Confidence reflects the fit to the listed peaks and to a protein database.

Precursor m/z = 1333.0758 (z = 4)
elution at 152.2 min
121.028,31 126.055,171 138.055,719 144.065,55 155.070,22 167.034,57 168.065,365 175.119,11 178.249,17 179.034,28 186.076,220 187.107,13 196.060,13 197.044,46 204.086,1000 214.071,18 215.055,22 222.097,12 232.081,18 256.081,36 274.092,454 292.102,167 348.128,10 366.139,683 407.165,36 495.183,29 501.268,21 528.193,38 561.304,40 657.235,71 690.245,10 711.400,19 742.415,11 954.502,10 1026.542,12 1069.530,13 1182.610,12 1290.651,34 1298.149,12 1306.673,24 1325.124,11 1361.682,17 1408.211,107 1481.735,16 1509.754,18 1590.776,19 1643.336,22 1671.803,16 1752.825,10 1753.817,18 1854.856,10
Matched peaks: nothing assigned
Rank 1: no peptide assigned

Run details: In terms of species, the sample is from Homo sapiens. Sample details: material: intervertebral disc; extract: 4M guanidine hydrochloride extract, tryptic peptides; fraction: high pH reversed-phase fraction 2. Peptides were generated by digestion with trypsin. Acquisition: HCD on Orbitrap Fusion Lumos.